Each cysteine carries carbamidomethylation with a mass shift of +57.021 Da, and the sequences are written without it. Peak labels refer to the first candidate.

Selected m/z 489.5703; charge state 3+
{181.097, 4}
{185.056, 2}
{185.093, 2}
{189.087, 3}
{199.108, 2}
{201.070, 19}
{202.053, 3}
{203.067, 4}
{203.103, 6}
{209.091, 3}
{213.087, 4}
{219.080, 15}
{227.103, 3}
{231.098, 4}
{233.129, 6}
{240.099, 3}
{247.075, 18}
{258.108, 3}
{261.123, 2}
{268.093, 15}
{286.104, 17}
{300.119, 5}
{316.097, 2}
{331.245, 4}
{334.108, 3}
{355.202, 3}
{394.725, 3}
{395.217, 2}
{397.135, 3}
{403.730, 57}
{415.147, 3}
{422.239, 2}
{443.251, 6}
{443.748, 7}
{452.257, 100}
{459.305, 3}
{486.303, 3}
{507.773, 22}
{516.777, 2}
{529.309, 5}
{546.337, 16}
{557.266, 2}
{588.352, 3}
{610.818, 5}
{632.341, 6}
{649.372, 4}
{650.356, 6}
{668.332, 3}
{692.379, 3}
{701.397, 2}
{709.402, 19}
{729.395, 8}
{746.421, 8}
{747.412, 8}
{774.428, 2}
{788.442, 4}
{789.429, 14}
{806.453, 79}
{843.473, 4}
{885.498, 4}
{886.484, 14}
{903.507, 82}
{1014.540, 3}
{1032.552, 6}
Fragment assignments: 903.507 y8; 452.257 y8++; 1032.552 y9 +E; 516.777 y9++; 219.080 b2 +M[+15.9949]A; 334.108 b3 +D; 885.498 y8-H2O; 886.484 y8-NH3; 443.251 y8-H2O++; 443.748 y8-NH3++; 1014.540 y9-H2O; 507.773 y9-H2O++; 201.070 b2-H2O; 316.097 b3-H2O
Assignment: M[+15.9949]ADTETDQGLNKK, weak, 45%
Measured neutral mass: 1465.689 Da

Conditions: Proteolytic enzyme: trypsin. Instrument: Q Exactive (fragmentation by HCD).